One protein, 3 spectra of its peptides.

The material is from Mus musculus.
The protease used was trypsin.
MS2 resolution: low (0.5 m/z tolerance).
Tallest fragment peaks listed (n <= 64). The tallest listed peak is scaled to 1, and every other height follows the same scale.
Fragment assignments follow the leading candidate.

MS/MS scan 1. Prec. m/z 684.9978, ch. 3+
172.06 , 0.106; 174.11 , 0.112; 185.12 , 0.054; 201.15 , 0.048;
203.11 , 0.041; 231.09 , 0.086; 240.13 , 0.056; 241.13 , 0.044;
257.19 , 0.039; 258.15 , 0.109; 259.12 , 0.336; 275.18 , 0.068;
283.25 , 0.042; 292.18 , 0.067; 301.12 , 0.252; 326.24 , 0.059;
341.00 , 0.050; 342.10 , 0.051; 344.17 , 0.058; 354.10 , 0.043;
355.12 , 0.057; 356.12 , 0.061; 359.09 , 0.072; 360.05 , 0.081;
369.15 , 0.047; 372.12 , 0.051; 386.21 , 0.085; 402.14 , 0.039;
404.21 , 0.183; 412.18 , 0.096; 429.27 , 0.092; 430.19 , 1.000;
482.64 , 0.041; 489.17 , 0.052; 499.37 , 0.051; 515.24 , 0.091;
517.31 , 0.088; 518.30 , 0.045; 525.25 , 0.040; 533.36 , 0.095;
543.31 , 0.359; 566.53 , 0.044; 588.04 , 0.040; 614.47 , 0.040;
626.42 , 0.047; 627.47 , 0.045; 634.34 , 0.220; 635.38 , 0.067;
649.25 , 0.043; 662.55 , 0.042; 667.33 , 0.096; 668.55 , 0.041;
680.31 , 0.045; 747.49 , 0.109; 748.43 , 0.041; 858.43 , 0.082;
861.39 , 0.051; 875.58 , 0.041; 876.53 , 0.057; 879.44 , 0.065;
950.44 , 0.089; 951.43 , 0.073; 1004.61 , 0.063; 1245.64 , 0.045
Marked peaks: 275.18: y2 +QK, 404.21: y3 +E, 533.36: y4 +E, 634.34: y5 +T, 747.49: y6 +L, 875.58: y7 +Q, 1004.61: y8 +E, 588.04: y10++ +AV, 1245.64: y11 +A, 174.11: b1 +(ac)-M, 517.31: b4 +DDI, 259.12: b4++, 680.31: b5 +Y, 879.44: b7 +KA, 950.44: b8 +A, 525.25: b9++ +V, 257.19: y2-H2O, 258.15: y2-NH3, 515.24: y4-H2O, 858.43: y7-NH3, 543.31: y9-H2O++, 861.39: b7-H2O, 386.21: y3-H2O or b3-H2O, 635.38: y5 13C, 748.43: y6 13C
What it could be:
- (ac)-MDDIYKAAVEQLTEEQK: 0.99

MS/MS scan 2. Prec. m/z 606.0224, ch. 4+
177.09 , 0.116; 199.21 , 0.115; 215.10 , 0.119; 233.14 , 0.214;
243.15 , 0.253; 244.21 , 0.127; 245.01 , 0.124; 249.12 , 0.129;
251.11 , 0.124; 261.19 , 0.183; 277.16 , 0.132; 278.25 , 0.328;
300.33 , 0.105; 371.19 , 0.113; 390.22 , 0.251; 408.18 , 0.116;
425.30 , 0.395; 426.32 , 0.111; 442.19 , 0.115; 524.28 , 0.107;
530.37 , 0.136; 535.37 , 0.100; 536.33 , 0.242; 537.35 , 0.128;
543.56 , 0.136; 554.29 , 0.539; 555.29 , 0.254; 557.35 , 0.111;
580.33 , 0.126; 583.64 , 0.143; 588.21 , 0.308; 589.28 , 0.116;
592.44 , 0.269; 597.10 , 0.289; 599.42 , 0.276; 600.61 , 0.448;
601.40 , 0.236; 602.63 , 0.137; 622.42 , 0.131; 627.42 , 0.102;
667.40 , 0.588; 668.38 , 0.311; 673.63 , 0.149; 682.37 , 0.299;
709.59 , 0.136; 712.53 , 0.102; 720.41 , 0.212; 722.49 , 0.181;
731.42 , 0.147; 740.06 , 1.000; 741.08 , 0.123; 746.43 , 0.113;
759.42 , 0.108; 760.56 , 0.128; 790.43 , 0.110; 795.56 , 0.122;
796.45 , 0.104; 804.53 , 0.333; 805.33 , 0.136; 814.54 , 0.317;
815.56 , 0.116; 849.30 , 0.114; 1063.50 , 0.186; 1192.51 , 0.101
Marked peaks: 278.25: y2 +MK, 425.30: y3 +F, 554.29: y4 +E, 667.40: y5 +L, 814.54: y6 +F, 530.37: b5, 759.42: b7 +ND, 543.56: b10++ +GRI, 600.61: b11++ +D, 682.37: b12++ +Y, 740.06: b13++ +D, 804.53: b14++ +E, 261.19: y2-NH3, 795.56: b14-H2O++, 1063.50: b18-H2O++, 536.33: y4-H2O or y12+++, 426.32: y3 13C, 555.29: y4 13C, 668.38: y5 13C, 815.56: y6 13C
What it could be:
- DGDKNNDGRIDYDEFLEFMK: 0.99

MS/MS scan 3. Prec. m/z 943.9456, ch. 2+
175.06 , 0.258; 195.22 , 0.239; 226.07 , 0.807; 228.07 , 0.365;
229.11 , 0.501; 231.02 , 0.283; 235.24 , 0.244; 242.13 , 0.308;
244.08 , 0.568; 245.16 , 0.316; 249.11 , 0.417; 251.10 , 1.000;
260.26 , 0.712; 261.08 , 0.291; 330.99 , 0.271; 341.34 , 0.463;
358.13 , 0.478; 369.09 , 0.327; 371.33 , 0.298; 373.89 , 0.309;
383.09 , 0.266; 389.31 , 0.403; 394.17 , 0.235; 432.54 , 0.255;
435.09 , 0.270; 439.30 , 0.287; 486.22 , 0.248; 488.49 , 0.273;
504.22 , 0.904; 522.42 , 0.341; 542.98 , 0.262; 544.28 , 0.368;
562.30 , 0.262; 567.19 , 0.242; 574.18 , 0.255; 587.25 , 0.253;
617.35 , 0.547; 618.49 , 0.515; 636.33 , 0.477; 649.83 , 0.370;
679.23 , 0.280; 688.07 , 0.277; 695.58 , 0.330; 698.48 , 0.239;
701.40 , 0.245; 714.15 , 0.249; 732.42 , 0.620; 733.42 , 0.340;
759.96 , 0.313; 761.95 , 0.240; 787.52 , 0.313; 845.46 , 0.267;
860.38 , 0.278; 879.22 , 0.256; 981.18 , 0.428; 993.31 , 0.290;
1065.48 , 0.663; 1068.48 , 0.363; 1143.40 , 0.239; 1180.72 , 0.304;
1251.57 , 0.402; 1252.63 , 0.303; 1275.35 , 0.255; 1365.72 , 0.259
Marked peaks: 260.26: y2 +LK, 389.31: y3 +E, 504.22: y4 +D, 617.35: y5 +L, 732.42: y6 +D, 845.46: y7 +I, 1065.48: y9 +GY, 1180.72: y10 +D, 1251.57: y11 +A, 1365.72: y12 +N, 394.17: b3 +MFD, 522.42: b4 +K, 636.33: b5 +N, 242.13: y2-H2O, 371.33: y3-H2O, 486.22: y4-H2O, 251.10: a2, 733.42: y6 13C, 1252.63: y11 13C
What it could be:
- MFDKNADGYIDLDELK: 0.99

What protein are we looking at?
Troponin C, slow skeletal and cardiac muscles (Tnnc1, P19123).

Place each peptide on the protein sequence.
MDDIYKAAVEQLTEEQK (1-17), MFDKNADGYIDLDELK (103-118), DGDKNNDGRIDYDEFLEFMK (139-158).

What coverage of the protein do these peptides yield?
Sequence coverage is 33% (53 of 161 residues).